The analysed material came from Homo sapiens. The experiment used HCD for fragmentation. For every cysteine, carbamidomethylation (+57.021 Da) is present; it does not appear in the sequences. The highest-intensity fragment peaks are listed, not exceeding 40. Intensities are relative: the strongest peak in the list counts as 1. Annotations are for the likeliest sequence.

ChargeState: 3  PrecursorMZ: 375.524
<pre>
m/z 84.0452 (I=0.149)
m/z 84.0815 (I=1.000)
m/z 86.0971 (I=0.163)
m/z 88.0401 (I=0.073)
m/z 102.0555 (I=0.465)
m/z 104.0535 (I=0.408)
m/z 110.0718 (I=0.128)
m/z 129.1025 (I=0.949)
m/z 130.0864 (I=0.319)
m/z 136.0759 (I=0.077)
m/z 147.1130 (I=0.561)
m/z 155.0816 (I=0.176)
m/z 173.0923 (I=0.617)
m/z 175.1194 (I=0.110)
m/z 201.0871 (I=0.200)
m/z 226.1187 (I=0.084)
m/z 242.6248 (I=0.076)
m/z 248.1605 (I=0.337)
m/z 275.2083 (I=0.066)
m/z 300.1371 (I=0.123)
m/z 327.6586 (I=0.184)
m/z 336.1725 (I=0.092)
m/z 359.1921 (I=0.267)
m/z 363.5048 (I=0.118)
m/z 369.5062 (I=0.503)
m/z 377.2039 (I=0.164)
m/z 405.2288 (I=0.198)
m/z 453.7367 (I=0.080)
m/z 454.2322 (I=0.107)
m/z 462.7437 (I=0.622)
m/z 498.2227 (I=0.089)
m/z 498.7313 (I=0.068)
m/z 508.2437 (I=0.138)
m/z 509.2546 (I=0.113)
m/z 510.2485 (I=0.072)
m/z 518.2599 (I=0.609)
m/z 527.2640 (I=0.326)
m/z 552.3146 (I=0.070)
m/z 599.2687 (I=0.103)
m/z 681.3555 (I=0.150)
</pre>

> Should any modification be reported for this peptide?
The answer is no.

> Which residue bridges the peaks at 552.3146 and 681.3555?
A residue mass of 129.0426, that of glutamate (E), matches the observed gap of 129.0409.

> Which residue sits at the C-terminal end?
Lysine (K)

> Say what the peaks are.
y1 at 147.1130; y2 at 275.2083; y4 at 552.3146; y5 at 681.3555; y6^2 at 405.2288; y7^2 at 462.7437; y8^2 at 527.2640; b2 at 201.0871; y1-H2O at 129.1025; y1-NH3 at 130.0864; y7-H2O^2 at 453.7367; y7-NH3^2 at 454.2322; y8-H2O^2 at 518.2599; a2 at 173.0923; immonium E-H2O at 84.0452; immonium K-NH3 at 84.0815; immonium D at 88.0401; immonium E at 102.0555; immonium Y at 136.0759

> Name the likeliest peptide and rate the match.
1. AEDKENYKK | 99%

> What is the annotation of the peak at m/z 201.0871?
What appears at m/z 201.0871 is b2, namely the first 2 residues (AE), charge 1+.

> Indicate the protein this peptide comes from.
Heat shock protein HSP 90-alpha (HSP90AA1, P07900), residues 428 to 436 (not unique: other genes encoding it, 1).

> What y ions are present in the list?
y1, y2, y4, y5, y6, y7 and y8.